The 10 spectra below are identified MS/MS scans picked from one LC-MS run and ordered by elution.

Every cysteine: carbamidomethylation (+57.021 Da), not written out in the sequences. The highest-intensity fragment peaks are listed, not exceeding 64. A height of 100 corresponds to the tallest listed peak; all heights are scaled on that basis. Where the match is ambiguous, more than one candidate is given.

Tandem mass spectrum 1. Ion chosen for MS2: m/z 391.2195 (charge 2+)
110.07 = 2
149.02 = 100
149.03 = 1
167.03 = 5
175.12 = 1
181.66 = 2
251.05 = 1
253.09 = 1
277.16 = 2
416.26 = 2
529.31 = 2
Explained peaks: 110.07 is Imm-H, 175.12 is y1, 277.16 is y5^2, 416.26 is y4
Hits:
1. VEHAVAR (0.90)

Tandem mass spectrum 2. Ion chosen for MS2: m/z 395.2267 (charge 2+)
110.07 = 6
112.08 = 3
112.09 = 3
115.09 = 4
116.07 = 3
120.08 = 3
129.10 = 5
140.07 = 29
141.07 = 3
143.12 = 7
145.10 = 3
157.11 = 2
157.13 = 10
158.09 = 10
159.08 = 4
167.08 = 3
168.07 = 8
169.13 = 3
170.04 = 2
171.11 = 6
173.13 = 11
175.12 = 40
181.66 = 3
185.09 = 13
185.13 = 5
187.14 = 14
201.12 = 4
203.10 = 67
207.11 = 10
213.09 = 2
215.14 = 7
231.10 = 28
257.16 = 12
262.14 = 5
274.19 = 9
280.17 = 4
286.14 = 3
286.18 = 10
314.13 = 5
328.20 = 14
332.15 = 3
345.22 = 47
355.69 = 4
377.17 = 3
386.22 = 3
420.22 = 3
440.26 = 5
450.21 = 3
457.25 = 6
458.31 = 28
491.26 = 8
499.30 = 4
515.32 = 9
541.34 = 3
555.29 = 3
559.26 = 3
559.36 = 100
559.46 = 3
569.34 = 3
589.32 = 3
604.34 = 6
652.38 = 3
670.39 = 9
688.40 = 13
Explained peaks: 112.09 is Imm-R-NH3, 143.12 is internal AV-CO, 157.11 is y1-H2O, 157.13 is internal IA-CO, 158.09 is y1-NH3, 171.11 is internal AV, 175.12 is y1, 185.13 is internal IA, 187.14 is internal TI-CO, 203.10 is a2, 213.09 is b2-H2O, 215.14 is internal TI, 231.10 is b2, 257.16 is y2-NH3, 274.19 is y2, 286.18 is internal TIA, 314.13 is b3-H2O, 328.20 is y3-NH3, 332.15 is b3, 345.22 is y3, 458.31 is y4, 541.34 is y5-H2O, 559.36 is y5, 670.39 is y6-H2O, 688.40 is y6
Hits:
1. TETIAVR (0.99)

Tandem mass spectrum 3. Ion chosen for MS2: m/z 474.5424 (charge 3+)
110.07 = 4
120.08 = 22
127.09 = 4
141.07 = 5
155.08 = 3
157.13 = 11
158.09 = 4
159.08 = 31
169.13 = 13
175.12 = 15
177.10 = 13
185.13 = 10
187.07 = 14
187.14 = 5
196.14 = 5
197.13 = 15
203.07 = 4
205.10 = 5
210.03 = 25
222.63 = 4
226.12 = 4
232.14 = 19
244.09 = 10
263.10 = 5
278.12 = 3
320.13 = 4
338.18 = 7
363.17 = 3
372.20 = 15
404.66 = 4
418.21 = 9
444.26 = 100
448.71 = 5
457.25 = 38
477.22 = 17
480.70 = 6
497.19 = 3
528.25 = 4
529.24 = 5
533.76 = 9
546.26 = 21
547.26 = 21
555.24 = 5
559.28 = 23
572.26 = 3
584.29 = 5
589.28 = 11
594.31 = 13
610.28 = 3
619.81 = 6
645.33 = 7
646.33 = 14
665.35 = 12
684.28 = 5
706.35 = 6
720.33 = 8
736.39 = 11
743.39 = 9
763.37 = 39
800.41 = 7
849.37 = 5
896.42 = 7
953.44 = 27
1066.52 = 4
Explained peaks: 110.07 is Imm-H, 158.09 is y1-NH3, 175.12 is y1, 338.18 is y2, 480.70 is y7-H2O^2, 555.24 is b5-H2O, 572.26 is y4-NH3, 589.28 is y4, 684.28 is b6-H2O, 720.33 is y5, 849.37 is y6
Hits:
1. QLSDEEMNHYR (0.90)
Apparently also in the isolation window: DAGFDPTAR, charge 2, m/z 475.22; its peaks: 187.07 is b2, 244.09 is b3, 444.26 is y4, 559.28 is y5, 706.35 is y6, 763.37 is y7

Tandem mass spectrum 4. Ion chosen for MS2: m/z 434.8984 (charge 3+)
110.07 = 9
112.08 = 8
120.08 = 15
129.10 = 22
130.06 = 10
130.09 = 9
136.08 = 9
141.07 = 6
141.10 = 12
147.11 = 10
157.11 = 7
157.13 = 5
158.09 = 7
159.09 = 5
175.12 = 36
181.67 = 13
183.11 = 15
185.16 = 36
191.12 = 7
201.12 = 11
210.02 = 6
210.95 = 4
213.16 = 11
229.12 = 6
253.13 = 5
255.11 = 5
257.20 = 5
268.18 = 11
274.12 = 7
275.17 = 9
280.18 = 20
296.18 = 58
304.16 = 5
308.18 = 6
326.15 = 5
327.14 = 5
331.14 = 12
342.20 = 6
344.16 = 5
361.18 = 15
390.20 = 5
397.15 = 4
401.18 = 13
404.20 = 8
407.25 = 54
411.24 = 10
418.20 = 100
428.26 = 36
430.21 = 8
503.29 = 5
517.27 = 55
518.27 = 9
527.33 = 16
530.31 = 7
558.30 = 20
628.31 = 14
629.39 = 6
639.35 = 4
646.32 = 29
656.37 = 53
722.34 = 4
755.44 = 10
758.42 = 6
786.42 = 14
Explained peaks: 157.11 is y1-H2O, 158.09 is y1-NH3, 159.09 is Imm-W, 175.12 is y1, 304.16 is y2, 331.14 is internal SWG, 344.16 is y3-NH3, 361.18 is y3, 401.18 is y4-NH3, 418.20 is y4, 430.21 is internal VSWG, 517.27 is y5, 530.31 is a5, 558.30 is b5, 628.31 is y6-H2O, 646.32 is y6, 758.42 is a7, 786.42 is b7
Hits:
1. KVSWGVEVGGER (0.99)

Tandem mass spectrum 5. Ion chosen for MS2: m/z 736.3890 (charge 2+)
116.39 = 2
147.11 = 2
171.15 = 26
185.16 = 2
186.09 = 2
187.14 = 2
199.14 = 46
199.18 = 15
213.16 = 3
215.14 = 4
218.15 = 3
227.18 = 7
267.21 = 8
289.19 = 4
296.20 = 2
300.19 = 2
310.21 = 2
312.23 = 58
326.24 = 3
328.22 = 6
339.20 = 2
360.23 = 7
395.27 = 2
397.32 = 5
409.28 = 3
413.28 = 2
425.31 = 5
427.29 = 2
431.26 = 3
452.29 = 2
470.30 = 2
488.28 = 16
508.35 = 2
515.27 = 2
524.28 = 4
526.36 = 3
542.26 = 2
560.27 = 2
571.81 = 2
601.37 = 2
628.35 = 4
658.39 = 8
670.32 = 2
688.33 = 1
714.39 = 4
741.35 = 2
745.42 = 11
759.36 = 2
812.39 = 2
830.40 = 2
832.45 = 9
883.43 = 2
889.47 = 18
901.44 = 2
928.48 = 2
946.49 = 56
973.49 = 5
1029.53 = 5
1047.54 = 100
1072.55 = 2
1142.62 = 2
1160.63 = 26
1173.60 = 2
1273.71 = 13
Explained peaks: 186.09 is b2, 714.39 is y8, 741.35 is b7-NH3, 973.49 is y10, 1072.55 is y11, 1173.60 is y12
Hits:
1. ANITVCVGGGIGTPR (0.90)
Apparently also in the isolation window: VVLITGGSSGIGAAAAK, charge 2, m/z 736.43; its peaks: 147.11 is y1, 199.14 is b2, 218.15 is y2, 289.19 is y3, 312.23 is b3, 360.23 is y4, 425.31 is b4, 431.26 is y5, 488.28 is y6, 526.36 is b5, 601.37 is y7, 658.39 is y8, 745.42 is y9, 832.45 is y10, 889.47 is y11, 946.49 is y12, 1047.54 is y13, 1160.63 is y14, 1273.71 is y15

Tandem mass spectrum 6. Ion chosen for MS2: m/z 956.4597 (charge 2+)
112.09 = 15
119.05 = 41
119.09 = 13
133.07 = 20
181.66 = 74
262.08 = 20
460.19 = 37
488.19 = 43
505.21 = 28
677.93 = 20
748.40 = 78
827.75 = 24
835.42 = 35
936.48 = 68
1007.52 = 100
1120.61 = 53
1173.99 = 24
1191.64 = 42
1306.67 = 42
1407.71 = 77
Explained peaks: 262.08 is internal M[Oxidation]N, 488.19 is b5-NH3, 505.21 is b5, 748.40 is y7, 936.48 is y9, 1007.52 is y10, 1120.61 is y11, 1191.64 is y12, 1306.67 is y13, 1407.71 is y14
Hits:
1. GSM[Oxidation]NVTDALATSPNTAFAK (0.90)

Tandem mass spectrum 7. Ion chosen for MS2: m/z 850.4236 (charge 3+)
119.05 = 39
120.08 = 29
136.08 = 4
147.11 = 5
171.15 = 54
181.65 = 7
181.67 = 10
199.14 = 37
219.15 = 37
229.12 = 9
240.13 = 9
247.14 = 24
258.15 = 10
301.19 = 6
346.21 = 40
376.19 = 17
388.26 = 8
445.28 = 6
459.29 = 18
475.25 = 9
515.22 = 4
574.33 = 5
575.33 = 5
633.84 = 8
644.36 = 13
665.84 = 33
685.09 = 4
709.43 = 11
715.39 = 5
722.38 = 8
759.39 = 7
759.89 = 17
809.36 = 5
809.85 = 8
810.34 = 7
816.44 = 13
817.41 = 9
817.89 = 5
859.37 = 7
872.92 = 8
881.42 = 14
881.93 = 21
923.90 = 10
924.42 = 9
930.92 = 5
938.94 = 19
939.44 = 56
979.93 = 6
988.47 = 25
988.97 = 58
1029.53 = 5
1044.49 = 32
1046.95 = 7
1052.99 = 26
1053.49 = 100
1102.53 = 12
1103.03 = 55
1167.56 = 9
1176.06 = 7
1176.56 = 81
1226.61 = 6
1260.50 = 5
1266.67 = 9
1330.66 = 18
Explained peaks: 120.08 is Imm-F, 136.08 is Imm-Y, 147.11 is y1, 171.15 is a2, 199.14 is b2, 346.21 is b3, 376.19 is internal FVE, 388.26 is y4, 445.28 is b4, 459.29 is y5, 475.25 is internal VFVE, 574.33 is b5, 709.43 is y7, 759.39 is y14^2, 872.92 is y16-NH3^2, 881.42 is y16^2, 881.93 is y16^2 iso1, 938.94 is y17^2, 988.47 is y18^2, 988.97 is y18^2 iso1, 1044.49 is y19-NH3^2, 1052.99 is y19^2, 1102.53 is y20^2, 1167.56 is y21-NH3^2, 1176.06 is y21^2
Hits:
1. VVFVEVDEDTSAYDRDHIAGAIK (0.99)
Apparently also in the isolation window: GISLPGM[Oxidation]NVTAPALSEK, charge 2, m/z 850.95; its peaks: 258.15 is b3, 644.36 is y6, 816.44 is y8, 1330.66 is y13

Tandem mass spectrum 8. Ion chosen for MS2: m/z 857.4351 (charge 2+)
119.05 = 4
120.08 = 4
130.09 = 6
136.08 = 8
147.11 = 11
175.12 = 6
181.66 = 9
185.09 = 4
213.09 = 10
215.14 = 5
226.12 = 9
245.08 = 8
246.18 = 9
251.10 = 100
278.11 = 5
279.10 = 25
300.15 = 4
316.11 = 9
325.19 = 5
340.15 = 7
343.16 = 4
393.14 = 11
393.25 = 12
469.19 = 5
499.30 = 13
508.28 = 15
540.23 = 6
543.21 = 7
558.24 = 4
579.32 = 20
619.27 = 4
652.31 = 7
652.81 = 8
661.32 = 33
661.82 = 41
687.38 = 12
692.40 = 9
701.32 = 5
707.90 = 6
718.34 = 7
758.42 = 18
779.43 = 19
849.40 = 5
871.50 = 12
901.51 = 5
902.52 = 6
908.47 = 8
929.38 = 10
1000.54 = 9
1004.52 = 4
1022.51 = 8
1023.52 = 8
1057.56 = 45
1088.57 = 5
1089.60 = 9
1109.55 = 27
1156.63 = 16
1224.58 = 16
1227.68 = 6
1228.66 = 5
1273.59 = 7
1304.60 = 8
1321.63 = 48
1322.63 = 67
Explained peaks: 175.12 is y1, 215.14 is a2, 340.15 is b3-H2O, 469.19 is b4-H2O, 499.30 is y4, 540.23 is b5-H2O, 558.24 is b5, 687.38 is y6, 758.42 is y7, 871.50 is y8, 1000.54 is y9, 1057.56 is y10, 1156.63 is y11, 1227.68 is y12
Hits:
1. ELDEAVGEIASTPLNR (0.99)
Apparently also in the isolation window: DYNPDSNESLADFVK, charge 2, m/z 857.38; its peaks: 147.11 is y1, 246.18 is y2, 279.10 is b2, 393.14 is b3, 393.25 is y3, 508.28 is y4, 579.32 is y5, 692.40 is y6, 779.43 is y7, 908.47 is y8, 1022.51 is y9, 1109.55 is y10, 1224.58 is y11, 1321.63 is y12

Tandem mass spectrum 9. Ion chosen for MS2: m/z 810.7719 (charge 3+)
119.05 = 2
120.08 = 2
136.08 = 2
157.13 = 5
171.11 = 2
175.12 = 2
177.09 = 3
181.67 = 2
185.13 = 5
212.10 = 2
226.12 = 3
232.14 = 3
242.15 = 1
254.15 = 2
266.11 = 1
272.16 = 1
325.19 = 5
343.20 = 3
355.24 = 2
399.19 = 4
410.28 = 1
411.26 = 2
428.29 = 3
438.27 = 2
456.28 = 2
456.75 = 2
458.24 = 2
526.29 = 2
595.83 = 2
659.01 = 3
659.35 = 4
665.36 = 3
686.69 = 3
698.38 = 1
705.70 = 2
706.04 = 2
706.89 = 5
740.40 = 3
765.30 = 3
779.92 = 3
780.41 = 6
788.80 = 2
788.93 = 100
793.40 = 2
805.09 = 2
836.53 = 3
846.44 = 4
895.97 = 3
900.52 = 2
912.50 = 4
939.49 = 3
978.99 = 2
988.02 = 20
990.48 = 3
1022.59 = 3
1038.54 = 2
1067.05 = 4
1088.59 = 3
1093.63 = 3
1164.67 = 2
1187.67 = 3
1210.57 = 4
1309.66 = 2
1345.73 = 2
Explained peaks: 157.13 is a2, 171.11 is internal LG, 175.12 is y1, 185.13 is b2, 232.14 is y2, 254.15 is internal LGT-H2O, 272.16 is internal LGT, 355.24 is b4, 399.19 is internal PSVD, 428.29 is a5, 438.27 is b5-H2O, 456.28 is b5, 456.75 is y8^2, 458.24 is y4, 665.36 is internal PPLELD, 740.40 is y13^2, 779.92 is y14-H2O^2, 780.41 is y14-NH3^2, 788.93 is y14^2, 805.09 is p-NH3^3, 846.44 is y15^2, 895.97 is y16^2, 912.50 is y8, 939.49 is y17^2, 988.02 is y18^2, 1038.54 is y19^2, 1067.05 is y20^2
Hits:
1. ALLGTPSVDPPLELDANLRPEGR (0.99)

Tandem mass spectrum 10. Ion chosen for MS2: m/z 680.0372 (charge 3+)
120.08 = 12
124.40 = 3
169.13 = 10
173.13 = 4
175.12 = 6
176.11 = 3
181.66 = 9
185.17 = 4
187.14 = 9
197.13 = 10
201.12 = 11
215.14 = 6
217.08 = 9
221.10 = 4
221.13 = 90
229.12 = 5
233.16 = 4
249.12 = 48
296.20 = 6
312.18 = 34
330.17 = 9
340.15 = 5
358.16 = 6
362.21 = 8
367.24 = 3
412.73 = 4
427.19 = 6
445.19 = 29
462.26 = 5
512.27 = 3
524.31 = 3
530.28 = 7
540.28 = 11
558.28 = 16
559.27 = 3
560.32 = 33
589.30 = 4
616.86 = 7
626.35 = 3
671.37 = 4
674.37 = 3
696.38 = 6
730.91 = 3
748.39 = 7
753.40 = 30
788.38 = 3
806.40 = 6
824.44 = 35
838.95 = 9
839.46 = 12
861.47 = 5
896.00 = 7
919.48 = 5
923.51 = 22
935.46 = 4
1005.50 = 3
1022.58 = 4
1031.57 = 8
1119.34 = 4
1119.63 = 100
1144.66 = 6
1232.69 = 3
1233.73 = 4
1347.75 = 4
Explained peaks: 120.08 is Imm-F, 169.13 is internal PV-CO, 173.13 is internal IS-CO, 175.12 is y1, 197.13 is internal PV, 201.12 is internal IS, 217.08 is internal SE, 221.13 is a2, 229.12 is internal LD, 249.12 is b2, 296.20 is internal PVV, 312.18 is y2, 330.17 is internal ISE, 340.15 is internal ELD-H2O, 358.16 is internal ELD, 362.21 is b3, 367.24 is internal PVVA, 412.73 is y8^2, 445.19 is internal SELD, 462.26 is y9^2, 560.32 is y11^2, 616.86 is y12^2, 674.37 is y13^2, 696.38 is y6, 730.91 is y14^2, 753.40 is y7, 788.38 is b7-H2O, 806.40 is b7, 824.44 is y8, 838.95 is y16^2, 839.46 is y16^2 iso1, 919.48 is b8, 923.51 is y9, 1022.58 is y10, 1119.63 is y11, 1347.75 is y13
Hits:
1. TFISELDIPVVAGGVLDHR (0.99)
Apparently also in the isolation window: TLLGLLSEGLTNK, charge 2, m/z 679.90; its peaks: 215.14 is b2, 748.39 is y7, 861.47 is y8, 1031.57 is y10, 1144.66 is y11

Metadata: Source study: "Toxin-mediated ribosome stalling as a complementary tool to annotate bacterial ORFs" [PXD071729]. The sample was sourced from Mycobacterium tuberculosis H37Rv. Digestion protease: trypsin. Spectrometer: Orbitrap Eclipse.